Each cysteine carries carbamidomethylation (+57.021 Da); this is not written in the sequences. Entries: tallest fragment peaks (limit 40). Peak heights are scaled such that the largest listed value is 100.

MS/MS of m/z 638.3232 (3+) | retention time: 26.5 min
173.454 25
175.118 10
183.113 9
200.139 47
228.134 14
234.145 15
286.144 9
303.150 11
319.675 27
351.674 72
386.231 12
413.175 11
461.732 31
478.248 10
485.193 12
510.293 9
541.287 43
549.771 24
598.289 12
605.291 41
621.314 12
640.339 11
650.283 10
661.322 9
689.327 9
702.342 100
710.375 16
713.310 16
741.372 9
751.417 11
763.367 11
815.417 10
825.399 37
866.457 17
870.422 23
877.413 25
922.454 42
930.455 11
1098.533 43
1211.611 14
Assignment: KKEPEEEIDIPPWM[Oxidation]R (high, 99%)
Modified residues: oxidation on M14
Formula: C85H133N21O27S
Monoisotopic mass: 1911.9400 Da
Taxon: Fusobacterium nucleatum
Measured neutral mass: 1911.948 Da
Order not fixed by the main ion series: K1-E6, P12-M14
Interpreted peaks:
173.454 25 ?
175.118 10 y(1)
183.113 9 ?
200.139 47 ?
228.134 14 ?
234.145 15 ?
286.144 9 ?
303.150 11 y(4)^2
319.675 27 y(5)-64^2
351.674 72 y(5)^2
386.231 12 ?
413.175 11 ?
461.732 31 ?
478.248 10 ?
485.193 12 ?
510.293 9 ?
541.287 43 y(4)-64
549.771 24 b(9)^2
598.289 12 ?
605.291 41 y(4)
621.314 12 ?
640.339 11 ?
650.283 10 ?
661.322 9 ?
689.327 9 ?
702.342 100 y(5)
710.375 16 ?
713.310 16 ?
741.372 9 b(6)
751.417 11 ?
763.367 11 ?
815.417 10 y(6)
825.399 37 ?
866.457 17 y(7)-64
870.422 23 b(7)
877.413 25 ?
922.454 42 ?
930.455 11 y(7)
1098.533 43 b(9)
1211.611 14 b(10)

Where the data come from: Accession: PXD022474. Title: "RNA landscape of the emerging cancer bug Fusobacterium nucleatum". The sample was obtained from Fusobacterium nucleatum subsp. nucleatum ATCC 23726. Protease for the digest: trypsin. Fragmentation by HCD; spectra measured on Orbitrap Fusion.